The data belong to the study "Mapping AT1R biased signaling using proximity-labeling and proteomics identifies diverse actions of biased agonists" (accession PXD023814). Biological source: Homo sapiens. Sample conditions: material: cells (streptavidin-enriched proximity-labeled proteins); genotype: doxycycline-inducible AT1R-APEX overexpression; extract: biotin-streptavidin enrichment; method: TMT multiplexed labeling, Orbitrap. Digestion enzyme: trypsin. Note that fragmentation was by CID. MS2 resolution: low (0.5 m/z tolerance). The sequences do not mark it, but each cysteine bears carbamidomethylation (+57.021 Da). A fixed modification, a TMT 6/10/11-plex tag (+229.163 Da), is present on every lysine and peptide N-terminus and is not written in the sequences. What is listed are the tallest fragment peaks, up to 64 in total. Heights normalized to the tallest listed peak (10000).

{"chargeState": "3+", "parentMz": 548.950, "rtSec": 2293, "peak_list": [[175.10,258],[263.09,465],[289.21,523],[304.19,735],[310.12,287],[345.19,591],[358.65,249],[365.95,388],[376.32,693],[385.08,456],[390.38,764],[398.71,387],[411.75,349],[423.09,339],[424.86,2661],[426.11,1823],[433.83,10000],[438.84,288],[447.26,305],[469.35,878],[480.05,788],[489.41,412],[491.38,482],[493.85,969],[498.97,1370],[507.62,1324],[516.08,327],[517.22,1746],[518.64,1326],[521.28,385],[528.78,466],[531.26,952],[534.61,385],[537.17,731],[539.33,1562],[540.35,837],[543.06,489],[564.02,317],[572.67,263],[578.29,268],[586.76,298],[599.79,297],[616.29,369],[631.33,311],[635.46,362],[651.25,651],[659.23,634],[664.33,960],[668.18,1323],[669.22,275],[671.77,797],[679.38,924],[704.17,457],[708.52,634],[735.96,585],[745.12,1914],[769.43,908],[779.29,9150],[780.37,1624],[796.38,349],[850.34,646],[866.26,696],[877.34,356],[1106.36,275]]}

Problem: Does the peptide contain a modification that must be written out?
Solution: No modifications to list.

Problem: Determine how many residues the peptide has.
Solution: Residues: 12.

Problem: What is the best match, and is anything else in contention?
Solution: MGVFDPTEIHNR
How sure: 99%

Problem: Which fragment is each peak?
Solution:
175.10 y(1)
289.21 y(2)
426.11 y(3)
539.33 y(4)
668.18 y(5)
769.43 y(6)
385.08 y(6)^2
866.26 y(7)
433.83 y(7)^2
491.38 y(8)^2
517.22 b(3)
664.33 b(4)
779.29 b(5)
438.84 b(6)^2
1106.36 b(8)
735.96 b(11)^2
651.25 y(5)-17
424.86 y(7)-18^2
669.22 y(5)+i
780.37 b(5)+i

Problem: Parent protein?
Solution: Protein cornichon homolog 4 (CNIH4, Q9P003), residues 93 to 104.

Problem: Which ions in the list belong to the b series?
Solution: b3, b4, b5, b6, b8 and b11.